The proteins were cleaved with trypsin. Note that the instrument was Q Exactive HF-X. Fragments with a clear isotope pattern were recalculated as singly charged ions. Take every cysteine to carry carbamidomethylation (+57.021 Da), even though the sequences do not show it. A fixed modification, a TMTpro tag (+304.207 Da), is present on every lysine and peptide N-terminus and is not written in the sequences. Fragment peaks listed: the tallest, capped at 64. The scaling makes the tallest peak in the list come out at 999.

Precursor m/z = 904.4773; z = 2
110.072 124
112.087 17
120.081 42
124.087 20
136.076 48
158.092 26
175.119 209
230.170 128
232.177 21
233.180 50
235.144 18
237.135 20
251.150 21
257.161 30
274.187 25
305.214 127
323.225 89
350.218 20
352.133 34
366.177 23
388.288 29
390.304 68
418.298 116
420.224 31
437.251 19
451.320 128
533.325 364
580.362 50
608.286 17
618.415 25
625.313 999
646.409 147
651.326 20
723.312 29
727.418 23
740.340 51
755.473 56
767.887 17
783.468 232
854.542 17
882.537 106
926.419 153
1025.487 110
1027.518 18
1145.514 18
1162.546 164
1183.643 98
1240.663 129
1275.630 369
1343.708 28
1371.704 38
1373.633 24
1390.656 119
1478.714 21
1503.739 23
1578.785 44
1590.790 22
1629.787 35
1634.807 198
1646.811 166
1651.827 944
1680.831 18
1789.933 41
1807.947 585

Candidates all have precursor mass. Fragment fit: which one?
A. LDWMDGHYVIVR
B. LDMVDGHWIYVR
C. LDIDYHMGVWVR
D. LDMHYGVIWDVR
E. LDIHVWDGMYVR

E - LDIHVWDGMYVR. Ion matches (b and y): 7 for A, 9 for B, 10 for C, 7 for D and 19 for E.

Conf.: 99%
Assignments: 175.119 (y1), 274.187 (y2), 437.251 (y3), 625.313 (y5), 740.340 (y6), 926.419 (y7), 1025.487 (y8), 1162.546 (y9), 1275.630 (y10), 1390.656 (y11), 418.298 (b1), 533.325 (b2), 646.409 (b3), 783.468 (b4), 882.537 (b5), 1183.643 (b7), 1240.663 (b8), 1371.704 (b9), 767.887 (b10^2+), 158.092 (y1-NH3), 257.161 (y2-NH3), 420.224 (y3-NH3), 608.286 (y5-NH3), 723.312 (y6-NH3), 1145.514 (y9-NH3), 1373.633 (y11-NH3), 390.304 (a1), 618.415 (a3), 755.473 (a4), 854.542 (a5), 1343.708 (a9), 1807.947 (prec), 237.135 (int(HV)), 251.150 (int(IH)), 350.218 (int(IHV)), 352.133 (int(GMY)), 366.177 (int(DIH)), 110.072 (immonium H), 112.087 (immonium R-NH3), 136.076 (immonium Y), 305.214 (whole tag)